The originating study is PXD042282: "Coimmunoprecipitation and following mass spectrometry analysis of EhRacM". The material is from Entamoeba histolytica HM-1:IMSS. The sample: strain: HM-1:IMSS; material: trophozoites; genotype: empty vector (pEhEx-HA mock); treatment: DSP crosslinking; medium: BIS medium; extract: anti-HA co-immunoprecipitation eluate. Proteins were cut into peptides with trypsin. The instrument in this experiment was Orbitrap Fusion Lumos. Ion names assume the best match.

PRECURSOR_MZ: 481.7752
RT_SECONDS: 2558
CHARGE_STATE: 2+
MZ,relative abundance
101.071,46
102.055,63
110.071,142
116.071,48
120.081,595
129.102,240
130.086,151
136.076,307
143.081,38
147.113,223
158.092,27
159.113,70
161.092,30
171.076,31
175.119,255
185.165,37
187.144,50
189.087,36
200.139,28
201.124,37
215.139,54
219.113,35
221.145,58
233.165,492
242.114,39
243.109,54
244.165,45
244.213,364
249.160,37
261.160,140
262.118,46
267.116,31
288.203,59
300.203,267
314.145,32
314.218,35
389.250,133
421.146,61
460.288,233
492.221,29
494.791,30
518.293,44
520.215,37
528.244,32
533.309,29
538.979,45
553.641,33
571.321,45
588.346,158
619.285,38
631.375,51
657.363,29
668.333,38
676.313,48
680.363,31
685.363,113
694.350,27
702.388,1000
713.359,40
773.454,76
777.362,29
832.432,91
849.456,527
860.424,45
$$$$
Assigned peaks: y1 +R at 175.119; y2 +I at 288.203; y3 +T at 389.250; y4 +A at 460.288; y5 +Q at 588.346; y6 +N at 702.388; y7 +F at 849.456; b2 +IF at 261.160; y1-NH3 at 158.092; y5-NH3 at 571.321; y6-NH3 at 685.363; y7-NH3 at 832.432; a2 at 233.165; int. TI-CO at 187.144; int. TI at 215.139; int. NQ at 243.109; int. FN at 262.118; int. NQA at 314.145; imm Q at 101.071; imm F at 120.081
Putative IDs:
1. IFNQATIR (confidence 99%)
Molecular formula: C43H71N13O12 | Calculated monoisotopic mass: 961.5345 Da | Bonds covered: 7 of 7 | Measured neutral mass: 961.536 Da | Residues whose order the peaks leave open: none